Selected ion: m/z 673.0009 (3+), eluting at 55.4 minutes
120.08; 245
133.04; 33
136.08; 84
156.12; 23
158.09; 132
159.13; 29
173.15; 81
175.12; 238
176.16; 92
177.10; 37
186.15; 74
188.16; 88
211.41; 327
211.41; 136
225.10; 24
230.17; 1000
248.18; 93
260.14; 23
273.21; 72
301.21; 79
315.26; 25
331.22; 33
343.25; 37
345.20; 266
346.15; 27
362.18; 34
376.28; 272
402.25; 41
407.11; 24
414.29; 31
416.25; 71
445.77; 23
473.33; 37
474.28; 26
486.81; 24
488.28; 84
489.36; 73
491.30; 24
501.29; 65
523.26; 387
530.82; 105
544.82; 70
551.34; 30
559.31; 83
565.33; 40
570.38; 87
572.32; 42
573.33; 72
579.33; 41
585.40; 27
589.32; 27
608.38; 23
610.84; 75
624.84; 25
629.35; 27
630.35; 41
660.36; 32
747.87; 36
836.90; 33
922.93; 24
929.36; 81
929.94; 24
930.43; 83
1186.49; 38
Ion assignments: 175.12 y1 +R, 523.26 y5, 929.36 y8 +C(+57.02)MD, 1186.49 y11 +SGI, 836.90 y13++ +K(+229.16)E, 345.20 b1 +(+229.16)-D, 416.25 b3++ +K(+229.16)E, 488.28 b5++ +SG, 544.82 b6++ +I, 624.84 b7++ +C(+57.02), 747.87 b9++ +MD, 158.09 y1-NH3, 362.18 y3-NH3, 407.11 int C(+57.02)MD, 120.08 imm(F), 133.04 imm(C(cam)), 230.17 cleaved tag
What it could be:
1. (+229.16)-DK(+229.16)ESGIC(+57.02)MDSGGFR	99%
Modified residues: a TMT 6/10/11-plex tag on the N-terminus, a TMT 6/10/11-plex tag on K2 and carbamidomethylation on C7
Precursor mass error: -0.1 ppm
Bonds covered: 7 of 13
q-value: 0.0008
From protein: Secernin-2 (Scrn2, Q8VCA8)
Species: Mus musculus
Neutral mass: 2015.981 Da
Order not fixed by the main ion series: K2-E3, S4-G5, M8-D9, S10-F13

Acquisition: Organism(s): Mus musculus. The sample: material: liver. Cleavage enzyme: trypsin. The instrument was Q Exactive HF.